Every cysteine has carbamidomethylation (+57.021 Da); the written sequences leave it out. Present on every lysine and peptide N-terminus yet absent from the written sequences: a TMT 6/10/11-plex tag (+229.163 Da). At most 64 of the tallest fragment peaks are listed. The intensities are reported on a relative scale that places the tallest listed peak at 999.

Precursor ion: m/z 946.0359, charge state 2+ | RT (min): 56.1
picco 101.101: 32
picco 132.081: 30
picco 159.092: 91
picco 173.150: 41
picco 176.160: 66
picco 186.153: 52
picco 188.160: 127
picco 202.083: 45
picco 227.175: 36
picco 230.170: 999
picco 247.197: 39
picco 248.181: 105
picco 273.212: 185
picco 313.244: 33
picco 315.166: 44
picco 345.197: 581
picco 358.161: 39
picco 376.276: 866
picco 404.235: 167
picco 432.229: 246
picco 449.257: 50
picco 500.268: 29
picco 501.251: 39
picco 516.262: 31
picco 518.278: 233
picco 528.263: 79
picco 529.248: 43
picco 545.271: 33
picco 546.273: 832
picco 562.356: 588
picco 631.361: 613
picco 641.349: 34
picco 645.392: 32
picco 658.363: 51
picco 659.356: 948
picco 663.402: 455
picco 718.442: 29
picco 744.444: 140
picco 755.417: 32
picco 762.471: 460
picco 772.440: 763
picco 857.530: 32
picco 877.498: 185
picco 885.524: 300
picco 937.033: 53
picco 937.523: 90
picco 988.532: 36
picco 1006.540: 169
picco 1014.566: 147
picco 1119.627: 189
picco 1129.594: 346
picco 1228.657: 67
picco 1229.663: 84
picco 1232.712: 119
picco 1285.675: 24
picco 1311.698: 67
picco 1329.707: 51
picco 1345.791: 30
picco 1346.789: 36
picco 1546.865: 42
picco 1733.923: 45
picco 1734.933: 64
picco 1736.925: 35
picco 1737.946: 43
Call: DSNLLLEDVTWK
Reliability: very high
Modified residues: only the fixed ones
Elemental formula: C80[13C]8H141N17[15N]2O26
Bonds covered: 11 of 11
Source protein: Pyruvate dehydrogenase phosphatase regulatory subunit, mitochondrial (Pdpr, Q7TSQ8)
Position in protein: 608-619
Taxon: Mus musculus
Precursor neutral mass: 1890.057 Da
Order not shown by the fragments: none
Fragment matches: 159.092: imm. W, 202.083: int SN, 227.175: int LL, 230.170: intact tag, 315.166: int SNL, 345.197: b1, 358.161: int LED, 376.276: y1, 404.235: a2, 432.229: b2, 518.278: a3, 528.263: b3-H2O, 529.248: b3-NH3, 546.273: b3, 562.356: y2, 631.361: a4, 641.349: b4-H2O, 645.392: y3-H2O, 659.356: b4, 663.402: y3, 744.444: a5, 755.417: b5-NH3, 762.471: y4, 772.440: b5, 857.530: a6, 877.498: y5, 885.524: b6, 937.033: precursor-H2O++, 937.523: precursor-NH3++, 988.532: y6-H2O, 1006.540: y6, 1014.566: b7, 1119.627: y7, 1129.594: b8, 1228.657: b9, 1229.663: b9 isotope, 1232.712: y8, 1311.698: b10-H2O, 1329.707: b10, 1345.791: y9, 1346.789: y9 isotope, 1546.865: y11

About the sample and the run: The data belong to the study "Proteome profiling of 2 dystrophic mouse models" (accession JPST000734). Sampled organism(s): Mus musculus. Sample conditions: strain: C57BL/6 background; material: tibialis anterior muscle; health: mixed: healthy and Duchenne muscular dystrophy models; time: 80 weeks of age; multiplexed genotypes: wild type, mdx, mdx52 (3 mice each); fraction: IEF fraction 16. Digestion: trypsin. Mass spectrometer: Q Exactive. Fragmentation method: HCD.